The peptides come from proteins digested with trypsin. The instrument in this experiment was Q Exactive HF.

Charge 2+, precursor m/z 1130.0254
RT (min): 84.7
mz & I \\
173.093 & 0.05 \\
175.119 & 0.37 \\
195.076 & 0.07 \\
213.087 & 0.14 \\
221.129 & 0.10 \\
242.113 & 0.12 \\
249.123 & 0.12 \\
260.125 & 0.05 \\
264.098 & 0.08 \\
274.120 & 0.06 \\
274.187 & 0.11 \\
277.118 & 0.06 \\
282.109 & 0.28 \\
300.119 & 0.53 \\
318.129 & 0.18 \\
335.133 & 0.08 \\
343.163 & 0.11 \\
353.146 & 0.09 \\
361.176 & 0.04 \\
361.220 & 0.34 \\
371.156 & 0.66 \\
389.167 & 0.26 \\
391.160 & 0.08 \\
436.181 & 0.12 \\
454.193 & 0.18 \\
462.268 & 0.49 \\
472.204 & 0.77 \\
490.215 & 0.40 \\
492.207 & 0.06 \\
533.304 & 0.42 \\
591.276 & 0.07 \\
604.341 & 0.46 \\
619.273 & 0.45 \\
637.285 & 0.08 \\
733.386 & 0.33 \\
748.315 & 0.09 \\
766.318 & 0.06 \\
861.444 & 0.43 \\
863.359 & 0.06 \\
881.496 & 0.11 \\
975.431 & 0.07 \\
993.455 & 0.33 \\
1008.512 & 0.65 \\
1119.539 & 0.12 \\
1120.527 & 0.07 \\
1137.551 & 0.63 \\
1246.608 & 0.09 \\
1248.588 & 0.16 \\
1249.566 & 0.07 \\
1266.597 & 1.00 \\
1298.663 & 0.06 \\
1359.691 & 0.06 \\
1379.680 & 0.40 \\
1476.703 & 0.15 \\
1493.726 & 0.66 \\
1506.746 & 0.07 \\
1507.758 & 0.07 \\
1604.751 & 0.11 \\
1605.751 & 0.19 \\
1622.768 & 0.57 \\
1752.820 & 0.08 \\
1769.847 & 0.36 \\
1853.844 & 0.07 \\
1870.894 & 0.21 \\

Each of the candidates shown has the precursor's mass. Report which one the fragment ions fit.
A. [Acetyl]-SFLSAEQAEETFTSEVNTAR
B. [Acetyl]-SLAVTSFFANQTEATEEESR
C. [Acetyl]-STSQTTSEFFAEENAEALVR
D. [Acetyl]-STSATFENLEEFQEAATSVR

The peptide is [Acetyl]-STSATFENLEEFQEAATSVR (D).

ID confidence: 99%
What each peak is: 173.093 is int AT; 175.119 is y1; 213.087 is b2-H2O; 221.129 is int TF-CO; 242.113 is int TSA-H2O; 249.123 is int TF; 260.125 is int TSA; 274.187 is y2; 277.118 is int FE; 300.119 is b3-H2O; 318.129 is b3; 361.220 is y3; 371.156 is b4-H2O; 389.167 is b4; 391.160 is int FEN; 462.268 is y4; 472.204 is b5-H2O; 490.215 is b5; 492.207 is int TFEN; 533.304 is y5; 604.341 is y6; 619.273 is b6-H2O; 637.285 is b6; 733.386 is y7; 748.315 is b7-H2O; 861.444 is y8; 993.455 is b9; 1008.512 is y9; 1119.539 is y10-H2O; 1120.527 is y10-NH3; 1137.551 is y10; 1248.588 is y11-H2O; 1249.566 is y11-NH3; 1266.597 is y11; 1379.680 is y12; 1476.703 is y13-NH3; 1493.726 is y13; 1604.751 is y14-H2O; 1605.751 is y14-NH3; 1622.768 is y14; 1752.820 is y15-NH3; 1769.847 is y15; 1853.844 is y16-NH3; 1870.894 is y16